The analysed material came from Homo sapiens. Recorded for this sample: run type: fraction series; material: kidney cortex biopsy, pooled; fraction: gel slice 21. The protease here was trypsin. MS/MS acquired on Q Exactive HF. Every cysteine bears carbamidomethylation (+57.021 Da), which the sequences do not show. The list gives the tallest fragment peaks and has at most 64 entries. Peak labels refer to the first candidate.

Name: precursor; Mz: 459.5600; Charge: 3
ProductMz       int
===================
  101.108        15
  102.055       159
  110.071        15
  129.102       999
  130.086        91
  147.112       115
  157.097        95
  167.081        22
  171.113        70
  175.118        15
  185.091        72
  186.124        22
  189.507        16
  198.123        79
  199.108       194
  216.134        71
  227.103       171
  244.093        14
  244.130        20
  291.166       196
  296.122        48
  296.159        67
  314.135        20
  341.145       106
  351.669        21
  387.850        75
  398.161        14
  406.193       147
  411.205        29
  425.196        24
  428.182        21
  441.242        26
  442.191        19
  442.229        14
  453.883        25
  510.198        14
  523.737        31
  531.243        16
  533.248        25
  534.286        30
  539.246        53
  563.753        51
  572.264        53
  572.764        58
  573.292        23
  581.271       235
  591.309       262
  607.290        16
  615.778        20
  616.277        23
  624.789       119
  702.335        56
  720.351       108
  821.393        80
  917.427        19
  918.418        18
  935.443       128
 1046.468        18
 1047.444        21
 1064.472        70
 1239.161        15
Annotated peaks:
- a1, 101.108
- imm. E, 102.055
- y1-18, 129.102
- y1-17, 130.086
- y1, 147.112
- b3^2+, 157.097
- int(SP-18), 167.081
- int(SP), 185.091
- int(GK), 186.124
- b2-18, 198.123
- b2-17, 199.108
- b2, 216.134
- int(PE), 227.103
- int(EN), 244.093
- int(KD), 244.130
- y3, 291.166
- int(SPE-18), 296.122
- y6^2+, 296.159
- int(SPE), 314.135
- int(PEN), 341.145
- y7-18^2+, 351.669
- y11^3+, 387.850
- y4, 406.193
- y8^2+, 411.205
- b4-17, 425.196
- int(PENT), 442.191
- b4, 442.229
- parent-17^3+, 453.883
- y10-18^2+, 523.737
- y5, 534.286
- b5-17, 539.246
- b11-17^2+, 563.753
- b11^2+, 572.264
- y11-17^2+, 572.764
- y6-18, 573.292
- y11^2+, 581.271
- y6, 591.309
- b12^2+, 615.778
- y12-17^2+, 616.277
- y12^2+, 624.789
- y7-18, 702.335
- y7, 720.351
- y8, 821.393
- y9-18, 917.427
- y9-17, 918.418
- y9, 935.443
- y10-18, 1046.468
- y10-17, 1047.444
- y10, 1064.472
Candidate: KSPENTEGKDGSK (prob. 0.99)
Mods: none; Molecular formula: C55H93N17O24; Theoretical neutral mass: 1375.6579 Da; Precursor mass error: +0.2 ppm; Intensity explained: 94%; Cleavages seen: 12 of 12; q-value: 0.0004; Protein match: High mobility group nucleosome-binding domain-containing protein 3 (HMGN3, Q15651); Position in protein: 5-17; Taxon: Homo sapiens; Observed mass: 1375.658 Da; Stretches of unproven order: none